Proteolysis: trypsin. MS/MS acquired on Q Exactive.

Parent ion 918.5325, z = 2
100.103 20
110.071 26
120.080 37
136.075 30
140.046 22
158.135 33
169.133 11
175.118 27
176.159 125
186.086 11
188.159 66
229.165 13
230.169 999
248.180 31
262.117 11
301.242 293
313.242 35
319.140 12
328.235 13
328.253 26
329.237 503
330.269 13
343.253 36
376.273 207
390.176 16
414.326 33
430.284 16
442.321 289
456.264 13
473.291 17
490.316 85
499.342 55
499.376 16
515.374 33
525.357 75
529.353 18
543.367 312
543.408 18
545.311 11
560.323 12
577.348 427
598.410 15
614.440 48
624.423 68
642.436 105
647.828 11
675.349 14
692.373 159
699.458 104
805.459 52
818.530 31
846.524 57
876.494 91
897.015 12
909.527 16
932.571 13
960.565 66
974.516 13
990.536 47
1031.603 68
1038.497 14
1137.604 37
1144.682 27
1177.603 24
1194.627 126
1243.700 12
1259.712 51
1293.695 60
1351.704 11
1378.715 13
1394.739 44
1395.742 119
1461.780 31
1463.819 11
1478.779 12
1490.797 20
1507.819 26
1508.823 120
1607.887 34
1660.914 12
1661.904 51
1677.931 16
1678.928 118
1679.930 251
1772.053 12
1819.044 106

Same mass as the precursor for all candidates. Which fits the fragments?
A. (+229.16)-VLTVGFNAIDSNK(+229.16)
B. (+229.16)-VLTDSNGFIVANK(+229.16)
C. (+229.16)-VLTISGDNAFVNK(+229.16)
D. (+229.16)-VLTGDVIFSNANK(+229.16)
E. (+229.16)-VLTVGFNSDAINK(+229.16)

A
Compare the matched b and y ions: 22 for A, 8 for B, 8 for C, 8 for D and 16 for E.

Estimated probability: 0.99
Assignments: 230.169 [whole tag] | 329.237 [b1] | 577.348 [y3] | 543.367 [b3] | 301.242 [a1] | 442.321 [b2] | 376.273 [y1] | 692.373 [y4] | 1194.627 [y9] | 642.436 [b4] | 699.458 [b5] | 876.494 [y6] | 490.316 [y2] | 525.357 [b3-H2O] | 624.423 [b4-H2O] | 1031.603 [b8] | 960.565 [b7] | 1293.695 [y10] | 846.524 [b6] | 805.459 [y5] | 1259.712 [b10] | 614.440 [a4] | 990.536 [y7] | 1394.739 [y11] | 120.080 [immonium F] | 1137.604 [y8] | 414.326 [a2] | 515.374 [a3] | 818.530 [a6] | 1144.682 [b9] | 1507.819 [y12] | 1177.603 [y9-NH3] | 1490.797 [y12-NH3] | 473.291 [y2-NH3] | 909.527 [precursor-H2O(2+)] | 390.176 [internal-GFNA] | 675.349 [y4-NH3] | 932.571 [a7] | 560.323 [y3-NH3] | 319.140 [internal-GFN] | 262.117 [internal-FN] | 186.086 [internal-NA]